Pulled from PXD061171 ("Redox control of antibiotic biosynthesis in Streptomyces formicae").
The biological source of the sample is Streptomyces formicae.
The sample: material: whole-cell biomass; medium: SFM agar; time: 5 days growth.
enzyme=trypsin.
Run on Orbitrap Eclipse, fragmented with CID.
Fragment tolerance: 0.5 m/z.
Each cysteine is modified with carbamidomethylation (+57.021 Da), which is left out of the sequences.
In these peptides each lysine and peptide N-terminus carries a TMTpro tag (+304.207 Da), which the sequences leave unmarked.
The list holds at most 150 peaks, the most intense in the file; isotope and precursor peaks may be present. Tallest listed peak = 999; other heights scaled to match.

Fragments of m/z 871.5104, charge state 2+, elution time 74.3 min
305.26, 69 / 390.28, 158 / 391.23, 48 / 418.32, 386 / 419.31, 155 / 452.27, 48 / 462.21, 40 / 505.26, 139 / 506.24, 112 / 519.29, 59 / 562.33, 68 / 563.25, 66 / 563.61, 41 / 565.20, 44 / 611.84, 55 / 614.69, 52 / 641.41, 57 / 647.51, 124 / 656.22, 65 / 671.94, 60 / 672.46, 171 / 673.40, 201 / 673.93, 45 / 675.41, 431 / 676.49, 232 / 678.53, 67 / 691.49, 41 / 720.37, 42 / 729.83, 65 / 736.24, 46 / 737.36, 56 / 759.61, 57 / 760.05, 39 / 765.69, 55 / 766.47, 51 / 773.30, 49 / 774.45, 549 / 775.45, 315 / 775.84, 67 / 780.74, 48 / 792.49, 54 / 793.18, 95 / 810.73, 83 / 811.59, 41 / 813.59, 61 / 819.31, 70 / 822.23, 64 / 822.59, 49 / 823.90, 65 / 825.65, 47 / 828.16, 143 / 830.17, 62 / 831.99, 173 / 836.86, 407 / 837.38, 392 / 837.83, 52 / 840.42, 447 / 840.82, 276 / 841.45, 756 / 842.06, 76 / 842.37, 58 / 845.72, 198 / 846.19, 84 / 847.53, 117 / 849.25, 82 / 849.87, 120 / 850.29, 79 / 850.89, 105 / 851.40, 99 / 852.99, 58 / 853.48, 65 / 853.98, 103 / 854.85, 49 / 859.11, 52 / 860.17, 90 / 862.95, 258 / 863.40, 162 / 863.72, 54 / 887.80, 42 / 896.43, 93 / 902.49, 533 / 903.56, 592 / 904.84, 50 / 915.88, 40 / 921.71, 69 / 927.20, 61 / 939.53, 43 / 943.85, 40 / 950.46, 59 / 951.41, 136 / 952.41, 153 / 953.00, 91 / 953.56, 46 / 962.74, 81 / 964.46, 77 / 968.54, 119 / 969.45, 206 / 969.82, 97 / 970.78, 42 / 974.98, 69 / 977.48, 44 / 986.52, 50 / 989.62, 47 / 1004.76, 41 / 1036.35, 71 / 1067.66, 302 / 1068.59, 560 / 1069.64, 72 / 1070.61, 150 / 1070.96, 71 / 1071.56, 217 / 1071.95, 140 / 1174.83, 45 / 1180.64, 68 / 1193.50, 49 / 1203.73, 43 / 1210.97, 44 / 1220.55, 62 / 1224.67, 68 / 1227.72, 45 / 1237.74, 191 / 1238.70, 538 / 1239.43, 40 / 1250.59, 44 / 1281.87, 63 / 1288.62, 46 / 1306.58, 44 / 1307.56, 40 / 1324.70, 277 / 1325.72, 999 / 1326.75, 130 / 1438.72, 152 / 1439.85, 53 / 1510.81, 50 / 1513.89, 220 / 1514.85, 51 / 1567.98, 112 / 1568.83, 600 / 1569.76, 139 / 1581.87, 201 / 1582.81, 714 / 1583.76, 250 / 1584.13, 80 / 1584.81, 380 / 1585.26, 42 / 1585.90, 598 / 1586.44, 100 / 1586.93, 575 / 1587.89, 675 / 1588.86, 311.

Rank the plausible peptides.
LSGIVQPAPLTADR (99%)

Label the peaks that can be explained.
y4: 462.21
y6: 672.46
y8: 840.42
y9: 968.54
y10: 1067.66
y11: 1180.64
y12: 1237.74
y13: 1324.70
b1: 418.32
b2: 505.26
b3: 562.33
b4: 675.41
b5: 774.45
b6: 902.49
b8: 1070.61
b13: 1567.98
y9-H2O: 950.46
a1: 390.28
a4: 647.51
b4 isotope: 676.49
b5 isotope: 775.45

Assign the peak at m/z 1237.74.
The peak at m/z 1237.74 is assigned to y12, which represents the last 12 residues (GIVQPAPLTADR), charge 1+.

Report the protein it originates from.
N,N-dimethylformamidase beta subunit-like C-terminal domain-containing protein (KY5_3903c, A0A291QB33), residues 127 to 140 (other genes whose proteins hold it: 1).

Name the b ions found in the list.
b1, b2, b3, b4, b5, b6, b8 and b13.

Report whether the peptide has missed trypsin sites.
Missed cleavages: none.